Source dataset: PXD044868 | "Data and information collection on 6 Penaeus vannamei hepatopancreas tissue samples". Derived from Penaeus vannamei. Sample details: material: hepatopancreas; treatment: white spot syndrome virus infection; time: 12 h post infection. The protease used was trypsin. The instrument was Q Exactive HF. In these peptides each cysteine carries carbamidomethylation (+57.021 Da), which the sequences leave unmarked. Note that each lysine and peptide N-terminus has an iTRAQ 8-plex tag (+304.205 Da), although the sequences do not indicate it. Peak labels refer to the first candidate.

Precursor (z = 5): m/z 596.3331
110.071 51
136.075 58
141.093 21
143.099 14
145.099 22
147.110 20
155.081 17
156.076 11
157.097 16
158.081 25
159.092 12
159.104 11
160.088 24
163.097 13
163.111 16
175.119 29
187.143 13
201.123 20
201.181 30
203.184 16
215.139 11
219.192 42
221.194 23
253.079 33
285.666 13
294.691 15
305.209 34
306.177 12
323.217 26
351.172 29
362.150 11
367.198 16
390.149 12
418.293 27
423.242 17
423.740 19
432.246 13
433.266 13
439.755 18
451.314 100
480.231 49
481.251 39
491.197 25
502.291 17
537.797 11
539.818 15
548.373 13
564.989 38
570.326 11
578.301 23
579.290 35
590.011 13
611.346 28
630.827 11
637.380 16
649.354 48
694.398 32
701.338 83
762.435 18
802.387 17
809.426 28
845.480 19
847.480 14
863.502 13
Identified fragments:
ion	m/z
y1	451.314
y2	611.346
y2(2+)	306.177
y5(2+)	439.755
b1	433.266
b2	570.326
b2(2+)	285.666
b3(2+)	367.198
b4(2+)	423.740
b5(2+)	481.251
b6(2+)	537.797
b8(2+)	630.827
b9(3+)	564.989
H immonium	110.071
Y immonium	136.075
intact tag	305.209
Candidates: {"QHYIDLADKPFYPGLCK": 0.99}
Precursor mass error: -0.3 ppm
Bond coverage: 11 of 16